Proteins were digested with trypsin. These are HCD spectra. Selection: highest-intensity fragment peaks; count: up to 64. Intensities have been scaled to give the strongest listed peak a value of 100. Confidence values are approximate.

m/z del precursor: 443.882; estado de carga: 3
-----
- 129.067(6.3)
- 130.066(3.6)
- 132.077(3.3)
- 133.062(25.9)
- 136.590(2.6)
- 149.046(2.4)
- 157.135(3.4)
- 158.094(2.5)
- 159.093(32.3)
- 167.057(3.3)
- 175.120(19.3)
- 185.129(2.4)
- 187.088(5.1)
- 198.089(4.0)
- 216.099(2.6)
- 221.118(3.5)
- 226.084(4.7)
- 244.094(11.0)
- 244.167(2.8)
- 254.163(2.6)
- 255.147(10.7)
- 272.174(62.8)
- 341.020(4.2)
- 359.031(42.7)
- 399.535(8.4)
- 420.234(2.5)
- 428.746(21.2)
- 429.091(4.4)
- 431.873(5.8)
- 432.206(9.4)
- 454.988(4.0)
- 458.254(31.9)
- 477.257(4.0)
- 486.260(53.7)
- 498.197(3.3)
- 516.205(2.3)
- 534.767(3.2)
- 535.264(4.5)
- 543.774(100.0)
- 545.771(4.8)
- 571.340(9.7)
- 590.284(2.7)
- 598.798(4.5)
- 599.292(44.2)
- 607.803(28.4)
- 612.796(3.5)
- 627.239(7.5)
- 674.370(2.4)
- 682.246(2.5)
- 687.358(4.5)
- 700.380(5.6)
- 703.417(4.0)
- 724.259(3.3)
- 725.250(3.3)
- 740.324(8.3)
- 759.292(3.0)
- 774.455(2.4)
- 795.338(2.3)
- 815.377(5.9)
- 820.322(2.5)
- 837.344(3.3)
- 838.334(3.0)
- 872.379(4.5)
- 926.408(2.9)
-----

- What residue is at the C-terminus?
  R, that is, arginine.

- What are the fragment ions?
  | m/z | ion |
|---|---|
| 136.590 | y2++ |
| 158.094 | y1-NH3 |
| 159.093 | imm. W |
| 175.120 | y1 |
| 216.099 | a2 |
| 221.118 | y3-NH3++ |
| 226.084 | b2-H2O |
| 244.094 | b2 |
| 254.163 | y2-H2O |
| 255.147 | y2-NH3 |
| 272.174 | y2 |
| 420.234 | y6-NH3++ |
| 428.746 | y6++ |
| 458.254 | y3 |
| 477.257 | y7-H2O++ |
| 486.260 | y7++ |
| 516.205 | DDRE internal |
| 534.767 | y8-H2O++ |
| 535.264 | y8-NH3++ |
| 543.774 | y8++ |
| 571.340 | y4 |
| 598.798 | y9-H2O++ |
| 599.292 | y9-NH3++ |
| 607.803 | y9++ |
| 700.380 | y5 |
| 759.292 | b6 |
| 872.379 | b7 |

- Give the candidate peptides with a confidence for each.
  1. N[+0.9840]QDDRELWPR (confident)